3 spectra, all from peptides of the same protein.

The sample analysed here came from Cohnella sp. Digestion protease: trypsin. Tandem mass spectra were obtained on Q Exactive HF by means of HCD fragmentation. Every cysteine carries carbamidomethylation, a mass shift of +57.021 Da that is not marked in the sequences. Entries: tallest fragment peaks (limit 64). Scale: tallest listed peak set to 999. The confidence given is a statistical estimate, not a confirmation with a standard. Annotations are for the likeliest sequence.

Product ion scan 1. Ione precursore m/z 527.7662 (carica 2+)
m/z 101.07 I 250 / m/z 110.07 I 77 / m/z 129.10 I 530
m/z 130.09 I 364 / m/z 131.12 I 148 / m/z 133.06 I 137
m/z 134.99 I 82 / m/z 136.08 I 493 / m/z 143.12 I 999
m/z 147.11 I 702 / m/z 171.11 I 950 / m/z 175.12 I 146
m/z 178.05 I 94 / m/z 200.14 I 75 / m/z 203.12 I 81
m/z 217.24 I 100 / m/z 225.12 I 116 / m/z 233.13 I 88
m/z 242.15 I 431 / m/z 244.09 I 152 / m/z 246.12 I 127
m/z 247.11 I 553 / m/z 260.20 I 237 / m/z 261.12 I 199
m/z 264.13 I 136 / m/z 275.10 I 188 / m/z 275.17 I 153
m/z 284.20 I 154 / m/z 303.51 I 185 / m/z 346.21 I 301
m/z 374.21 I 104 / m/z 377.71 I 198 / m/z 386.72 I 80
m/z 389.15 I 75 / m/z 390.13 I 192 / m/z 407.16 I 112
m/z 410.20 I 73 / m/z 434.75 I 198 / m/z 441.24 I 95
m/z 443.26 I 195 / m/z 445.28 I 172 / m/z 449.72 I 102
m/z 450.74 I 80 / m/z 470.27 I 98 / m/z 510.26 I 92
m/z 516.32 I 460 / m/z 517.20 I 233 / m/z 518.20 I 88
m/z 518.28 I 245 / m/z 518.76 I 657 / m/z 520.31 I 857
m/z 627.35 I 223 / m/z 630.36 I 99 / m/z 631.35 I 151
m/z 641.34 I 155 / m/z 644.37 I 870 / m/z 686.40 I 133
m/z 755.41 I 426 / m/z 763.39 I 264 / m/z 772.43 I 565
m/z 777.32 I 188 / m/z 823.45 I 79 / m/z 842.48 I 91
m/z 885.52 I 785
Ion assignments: 147.11: y1 +K, 260.20: y2 +I, 520.31: y4 +PY, 763.39: y6 +DQ, 407.16: b3 +QYD, 129.10: y1-18, 130.09: y1-17, 631.35: y5-17, 275.10: b2-17, 389.15: b3-18, 390.13: b3-17, 517.20: b4-18, 777.32: b6-18, 101.07: a1, 264.13: a2, 518.76: parent-18^2, 374.21: int. PYI, 136.08: imm Y
Best match: QYDQPYIK, probability 0.99

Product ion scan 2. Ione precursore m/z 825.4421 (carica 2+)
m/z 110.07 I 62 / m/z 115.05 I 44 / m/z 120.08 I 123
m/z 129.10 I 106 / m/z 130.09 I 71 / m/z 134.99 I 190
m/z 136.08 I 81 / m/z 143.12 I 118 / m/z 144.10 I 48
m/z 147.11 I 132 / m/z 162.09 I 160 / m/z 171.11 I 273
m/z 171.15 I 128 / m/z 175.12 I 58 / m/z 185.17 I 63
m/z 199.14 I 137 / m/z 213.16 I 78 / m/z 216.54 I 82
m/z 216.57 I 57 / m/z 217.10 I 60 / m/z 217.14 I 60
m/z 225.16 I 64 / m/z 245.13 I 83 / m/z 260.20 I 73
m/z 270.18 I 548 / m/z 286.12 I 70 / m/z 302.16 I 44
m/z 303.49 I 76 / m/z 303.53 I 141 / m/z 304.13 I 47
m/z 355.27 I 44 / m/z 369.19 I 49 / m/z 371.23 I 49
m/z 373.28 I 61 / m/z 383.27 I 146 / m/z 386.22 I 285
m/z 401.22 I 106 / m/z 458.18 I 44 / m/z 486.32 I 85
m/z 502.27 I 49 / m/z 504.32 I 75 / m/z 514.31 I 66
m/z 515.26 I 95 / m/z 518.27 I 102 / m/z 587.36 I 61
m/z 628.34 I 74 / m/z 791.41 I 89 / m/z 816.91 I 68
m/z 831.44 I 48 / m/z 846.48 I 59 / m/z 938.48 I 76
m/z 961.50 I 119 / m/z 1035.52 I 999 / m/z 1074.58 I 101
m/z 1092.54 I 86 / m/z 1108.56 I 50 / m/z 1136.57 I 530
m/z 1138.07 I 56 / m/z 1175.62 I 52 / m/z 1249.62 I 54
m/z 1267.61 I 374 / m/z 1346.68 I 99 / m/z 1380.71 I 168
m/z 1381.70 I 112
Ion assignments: 175.12: y1 +R, 386.22: y3 +PN, 515.26: y4 +E, 628.34: y5 +L, 791.41: y6 +Y, 938.48: y7 +F, 1035.52: y8 +P, 518.27: y8^2, 1136.57: y9 +T, 1267.61: y10 +M, 1380.71: y11 +L, 171.11: b2 +GI, 270.18: b3 +V, 383.27: b4 +L, 514.31: b5 +M, 369.19: y3-17, 1249.62: y10-18, 143.12: a2, 355.27: a4, 185.17: int. IV-28, 213.16: int. IV, 217.14: int. LM-28, 245.13: int. LM, 120.08: imm F, 136.08: imm Y
Best match: GIVLMTPFYLEPNR, probability 0.99

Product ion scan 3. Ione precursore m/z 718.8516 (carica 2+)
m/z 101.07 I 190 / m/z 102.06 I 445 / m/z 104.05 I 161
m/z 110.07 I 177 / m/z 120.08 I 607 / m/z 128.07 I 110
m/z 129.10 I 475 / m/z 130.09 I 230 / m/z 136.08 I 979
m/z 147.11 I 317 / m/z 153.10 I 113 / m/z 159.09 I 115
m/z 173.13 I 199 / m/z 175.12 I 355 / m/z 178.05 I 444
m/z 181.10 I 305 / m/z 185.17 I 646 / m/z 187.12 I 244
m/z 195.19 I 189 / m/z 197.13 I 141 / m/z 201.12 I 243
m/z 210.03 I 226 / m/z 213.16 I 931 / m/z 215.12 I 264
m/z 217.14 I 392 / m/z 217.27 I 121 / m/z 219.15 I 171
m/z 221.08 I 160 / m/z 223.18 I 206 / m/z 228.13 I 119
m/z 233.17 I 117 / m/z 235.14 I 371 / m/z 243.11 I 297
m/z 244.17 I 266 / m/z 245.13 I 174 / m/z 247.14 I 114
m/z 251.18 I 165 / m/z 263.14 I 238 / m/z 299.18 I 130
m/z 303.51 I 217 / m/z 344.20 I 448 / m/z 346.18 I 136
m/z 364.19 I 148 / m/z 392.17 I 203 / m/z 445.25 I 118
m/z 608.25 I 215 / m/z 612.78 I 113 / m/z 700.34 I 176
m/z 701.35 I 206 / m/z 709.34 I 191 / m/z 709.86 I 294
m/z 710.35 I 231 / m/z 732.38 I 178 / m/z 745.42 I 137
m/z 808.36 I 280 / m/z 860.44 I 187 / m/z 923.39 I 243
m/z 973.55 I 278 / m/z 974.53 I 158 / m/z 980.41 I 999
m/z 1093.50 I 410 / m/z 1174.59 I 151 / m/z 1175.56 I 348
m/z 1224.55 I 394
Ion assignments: 175.12: y1 +R, 392.17: y3 +CG, 608.25: y5 +TD, 808.36: y7 +SI, 923.39: y8 +D, 980.41: y9 +G, 1093.50: y10 +I, 1224.55: y11 +M, 213.16: b2 +LV, 344.20: b3 +M, 185.17: a2, 710.35: parent-17^2, 104.05: imm M
Best match: LVMIGDSITDCGR, probability 0.99

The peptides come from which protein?
SGNH/GDSL hydrolase family protein (KB449_15995, A0ABT6TI22, Cohnella hashimotonis).

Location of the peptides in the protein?
LVMIGDSITDCGR (9-21), QYDQPYIK (97-104), GIVLMTPFYLEPNR (130-143).

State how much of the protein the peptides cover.
The peptides cover 35 of the 222 residues, i.e. 16%.